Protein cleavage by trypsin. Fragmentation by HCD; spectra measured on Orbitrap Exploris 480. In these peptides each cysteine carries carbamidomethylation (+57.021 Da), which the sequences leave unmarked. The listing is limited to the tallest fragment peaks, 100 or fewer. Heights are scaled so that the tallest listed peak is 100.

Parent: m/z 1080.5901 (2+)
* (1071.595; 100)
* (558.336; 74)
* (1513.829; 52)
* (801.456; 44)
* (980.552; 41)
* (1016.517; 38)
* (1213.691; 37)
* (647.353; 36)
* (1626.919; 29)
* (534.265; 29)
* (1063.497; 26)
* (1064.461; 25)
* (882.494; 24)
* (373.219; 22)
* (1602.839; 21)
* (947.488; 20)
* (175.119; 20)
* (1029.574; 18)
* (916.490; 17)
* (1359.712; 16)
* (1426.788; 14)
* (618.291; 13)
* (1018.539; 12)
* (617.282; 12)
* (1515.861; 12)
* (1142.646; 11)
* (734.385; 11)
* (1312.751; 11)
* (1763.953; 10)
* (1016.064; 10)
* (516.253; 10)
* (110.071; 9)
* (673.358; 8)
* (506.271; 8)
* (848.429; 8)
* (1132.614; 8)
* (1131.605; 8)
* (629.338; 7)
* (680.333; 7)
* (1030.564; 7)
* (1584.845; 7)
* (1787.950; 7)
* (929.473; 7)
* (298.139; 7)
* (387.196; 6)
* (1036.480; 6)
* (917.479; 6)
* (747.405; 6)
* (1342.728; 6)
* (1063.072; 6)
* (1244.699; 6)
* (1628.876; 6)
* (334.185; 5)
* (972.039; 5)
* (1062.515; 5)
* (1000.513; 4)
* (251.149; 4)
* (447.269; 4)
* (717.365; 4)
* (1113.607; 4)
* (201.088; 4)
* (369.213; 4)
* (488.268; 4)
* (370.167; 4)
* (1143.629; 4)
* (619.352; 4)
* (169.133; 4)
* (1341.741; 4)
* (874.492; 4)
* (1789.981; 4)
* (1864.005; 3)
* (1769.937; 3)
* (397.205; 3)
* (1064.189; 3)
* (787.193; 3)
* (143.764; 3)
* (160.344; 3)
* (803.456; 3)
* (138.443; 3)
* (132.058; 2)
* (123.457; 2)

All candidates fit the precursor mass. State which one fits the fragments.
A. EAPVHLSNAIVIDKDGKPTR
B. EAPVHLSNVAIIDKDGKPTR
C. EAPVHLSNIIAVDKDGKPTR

Result: B, EAPVHLSNVAIIDKDGKPTR.

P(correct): 99%
Fragment matches: precursor-H2O++ = 1071.595 | y5 = 558.336 | y14 = 1513.829 | y7 = 801.456 | y18++ = 980.552 | y11 = 1213.691 | b6 = 647.353 | y15 = 1626.919 | b5 = 534.265 | y16++ = 882.494 | y3 = 373.219 | b15 = 1602.839 | b9 = 947.488 | y1 = 175.119 | y9 = 1029.574 | y8 = 916.490 | b13 = 1359.712 | y13 = 1426.788 | b10 = 1018.539 | y10 = 1142.646 | b7 = 734.385 | y12 = 1312.751 | y16 = 1763.953 | y19++ = 1016.064 | b5-H2O = 516.253 | Imm-H = 110.071 | y6 = 673.358 | a5 = 506.271 | b8 = 848.429 | b11 13C = 1132.614 | b11 = 1131.605 | b6-H2O = 629.338 | b15-H2O = 1584.845 | b17 = 1787.950 | b9-H2O = 929.473 | b3 = 298.139 | b12 = 1244.699 | internal PVH = 334.185 | y18-NH3++ = 972.039 | b10-H2O = 1000.513 | internal HL = 251.149 | internal PVHL = 447.269 | b11-H2O = 1113.607 | b2 = 201.088 | a4 = 369.213 | a6 = 619.352 | b13-H2O = 1341.741 | b17-H2O = 1769.937 | b4 = 397.205